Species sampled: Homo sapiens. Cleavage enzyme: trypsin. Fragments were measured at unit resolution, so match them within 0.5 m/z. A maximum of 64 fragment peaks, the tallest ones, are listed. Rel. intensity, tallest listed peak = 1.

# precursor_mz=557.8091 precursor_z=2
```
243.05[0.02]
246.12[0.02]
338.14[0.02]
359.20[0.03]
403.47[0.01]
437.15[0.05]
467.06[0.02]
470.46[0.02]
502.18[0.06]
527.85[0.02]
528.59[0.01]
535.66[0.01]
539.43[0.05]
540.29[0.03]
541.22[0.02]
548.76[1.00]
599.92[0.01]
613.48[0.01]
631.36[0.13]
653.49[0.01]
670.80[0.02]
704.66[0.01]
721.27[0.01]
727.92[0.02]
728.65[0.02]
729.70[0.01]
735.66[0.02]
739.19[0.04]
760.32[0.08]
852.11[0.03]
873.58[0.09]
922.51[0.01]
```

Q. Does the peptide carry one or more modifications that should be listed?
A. Yes, namely methylation on E6.

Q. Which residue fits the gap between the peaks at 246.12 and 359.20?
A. gap=113.08; residue=leucine or isoleucine (L/I); residue mass=113.08

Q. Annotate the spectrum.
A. y2 (246.12); b3-NH3 (338.14); y3 (359.20); y7^2 (437.15); y4 (502.18); parent-H2O^2 (548.76); y5 (631.36); b6-NH3 (739.19); y6 (760.32); y7 (873.58)

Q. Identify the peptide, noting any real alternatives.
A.
#1 QLLEEE[+14.0157]LAR, probable
#2 QLLEE[+14.0157]ELAR, outside chance

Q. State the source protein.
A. Plectin (PLEC, Q15149), residues 1867 to 1875.

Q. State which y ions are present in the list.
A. y2, y3, y4, y5, y6 and y7.

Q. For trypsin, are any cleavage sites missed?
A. None.

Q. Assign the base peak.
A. The peak at m/z 548.76 belongs to parent-H2O^2, i.e. the whole peptide after loss of water.